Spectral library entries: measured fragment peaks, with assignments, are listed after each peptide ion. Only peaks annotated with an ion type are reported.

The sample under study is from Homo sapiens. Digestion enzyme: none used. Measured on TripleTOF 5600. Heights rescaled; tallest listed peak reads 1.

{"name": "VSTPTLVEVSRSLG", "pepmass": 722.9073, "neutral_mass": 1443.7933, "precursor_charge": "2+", "mz_array": [171.117,312.194,519.286,599.341,618.353,629.856,729.375,747.412,846.473,959.554,1060.609,1157.667,1240.703], "intensity_array": [0.069,0.059,0.176,0.057,0.173,0.135,0.060,0.594,0.489,0.242,0.209,1.000,0.242], "annotation": ["y2-H2O","internal-PTL","y5","b6","y6","y12²⁺","y7-H2O","y7","y8","y9","y10","y11","y12-H2O"]}
Conf.: 99%